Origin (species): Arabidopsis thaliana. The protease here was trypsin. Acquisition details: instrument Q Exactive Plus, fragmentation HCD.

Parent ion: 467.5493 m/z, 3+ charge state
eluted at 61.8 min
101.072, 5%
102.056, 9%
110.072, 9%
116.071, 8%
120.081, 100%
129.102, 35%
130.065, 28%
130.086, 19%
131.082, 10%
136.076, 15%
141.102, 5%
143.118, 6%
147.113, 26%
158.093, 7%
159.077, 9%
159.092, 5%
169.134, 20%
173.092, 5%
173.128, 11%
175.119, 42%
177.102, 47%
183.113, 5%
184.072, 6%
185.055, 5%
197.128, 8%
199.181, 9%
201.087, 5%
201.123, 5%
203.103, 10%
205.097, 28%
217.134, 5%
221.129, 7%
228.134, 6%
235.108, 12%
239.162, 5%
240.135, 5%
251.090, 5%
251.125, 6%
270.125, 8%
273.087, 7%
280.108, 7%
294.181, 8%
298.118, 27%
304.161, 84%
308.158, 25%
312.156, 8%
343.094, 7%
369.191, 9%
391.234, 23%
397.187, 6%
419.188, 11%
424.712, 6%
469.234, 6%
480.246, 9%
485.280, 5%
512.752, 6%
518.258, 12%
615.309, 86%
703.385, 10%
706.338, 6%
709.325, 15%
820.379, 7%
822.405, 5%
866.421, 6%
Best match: NDFSAEEKDAFK, 99%
Formula: C61H89N15O23
Calculated mass: 1399.6256 Da
Precursor error: +0.4 ppm
Intensity explained: 25%
Backbone bonds with an ion: 8 of 11
Fragment ions: 147.11 -> y1, 294.18 -> y2, 183.11 -> y3^2+, 480.25 -> y4, 369.19 -> y6^2+, 866.42 -> y7, 469.23 -> y8^2+, 512.75 -> y9^2+, 129.10 -> y1-H2O, 130.09 -> y1-NH3, 424.71 -> y7-H2O^2+, 102.06 -> imm. E, 120.08 -> imm. F